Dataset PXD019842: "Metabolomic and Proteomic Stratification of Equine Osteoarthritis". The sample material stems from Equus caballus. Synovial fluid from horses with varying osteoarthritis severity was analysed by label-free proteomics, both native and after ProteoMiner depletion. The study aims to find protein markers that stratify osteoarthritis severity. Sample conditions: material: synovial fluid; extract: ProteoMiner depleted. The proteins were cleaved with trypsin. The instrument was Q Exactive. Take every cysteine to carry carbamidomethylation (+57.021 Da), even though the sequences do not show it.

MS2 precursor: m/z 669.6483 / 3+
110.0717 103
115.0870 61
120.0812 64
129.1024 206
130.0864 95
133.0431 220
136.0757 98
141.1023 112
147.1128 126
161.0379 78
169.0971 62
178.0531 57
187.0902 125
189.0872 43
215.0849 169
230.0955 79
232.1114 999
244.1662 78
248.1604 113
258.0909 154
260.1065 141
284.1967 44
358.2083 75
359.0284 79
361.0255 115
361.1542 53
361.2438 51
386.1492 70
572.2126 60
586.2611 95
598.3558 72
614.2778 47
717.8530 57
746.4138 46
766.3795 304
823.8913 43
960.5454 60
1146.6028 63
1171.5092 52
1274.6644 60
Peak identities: y1-H2O (129.1024); y1-NH3 (130.0864); a1 (133.0431); y1 (147.1128); int(PC-CO) (230.0955); a2 (232.1114); y2 (248.1604); int(PC) (258.0909); b2 (260.1065); b3 (361.1542); y3 (361.2438); int(PCQ) (386.1492); int(PCQAD) (572.2126); y12^2 (717.8530); y6 (746.4138); y13^2 (766.3795); y14^2 (823.8913); y8 (960.5454); y10 (1146.6028); y11 (1274.6644)
Peptide: CVTDPCQADTIRNDITK
Match confidence: almost certain, 99%
Molecular formula: C80H135N25O31S2 | Explained intensity: 65% | Bond coverage: 11 of 16 | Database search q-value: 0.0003 | Protein: Protein kinase C-binding protein NELL2 (NELL2, A0A3Q2I2D6) | Residues the ladder does not order: C1-V2, A8-D9, T10-I11, R12-D14